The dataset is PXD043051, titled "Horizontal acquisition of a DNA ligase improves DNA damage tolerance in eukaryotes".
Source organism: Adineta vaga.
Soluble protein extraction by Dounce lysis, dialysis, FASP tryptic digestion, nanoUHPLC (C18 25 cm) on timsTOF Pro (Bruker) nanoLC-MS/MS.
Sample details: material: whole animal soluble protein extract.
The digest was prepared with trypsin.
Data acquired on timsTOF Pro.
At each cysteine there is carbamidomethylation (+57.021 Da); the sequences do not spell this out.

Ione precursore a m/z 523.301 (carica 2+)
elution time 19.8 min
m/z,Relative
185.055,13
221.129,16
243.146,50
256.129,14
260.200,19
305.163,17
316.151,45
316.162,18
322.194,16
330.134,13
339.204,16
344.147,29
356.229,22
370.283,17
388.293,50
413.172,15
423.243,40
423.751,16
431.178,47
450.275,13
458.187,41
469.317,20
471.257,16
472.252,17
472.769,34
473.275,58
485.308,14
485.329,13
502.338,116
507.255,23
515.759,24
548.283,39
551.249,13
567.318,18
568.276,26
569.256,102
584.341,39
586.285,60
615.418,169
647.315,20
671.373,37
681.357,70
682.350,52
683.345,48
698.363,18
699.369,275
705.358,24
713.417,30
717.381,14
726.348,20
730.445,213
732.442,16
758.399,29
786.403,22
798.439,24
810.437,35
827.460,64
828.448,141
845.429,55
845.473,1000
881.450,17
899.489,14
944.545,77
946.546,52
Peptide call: TVDDLNKLK
ID confidence: 0.99
Theoretical neutral mass: 1044.5815 Da
Intensity explained: 62%
Observed mass: 1044.587 Da
What each peak is: y2 (260.20), y3 (388.29), y4 (502.34), y5 (615.42), y6 (730.45), y7 (845.47), y7++ (423.24), y8 (944.55), y8++ (472.77), b3 (316.15), b4 (431.18), b7 (786.40), b8 (899.49), y3-H2O (370.28), y4-NH3 (485.31), y6-NH3 (713.42), y7-H2O (827.46), y7-NH3 (828.45), b4-H2O (413.17), NK internal (243.15), DDL internal (344.15), LNK internal (356.23), DDLN internal (458.19), LNKL internal (469.32), DLNK internal (471.26)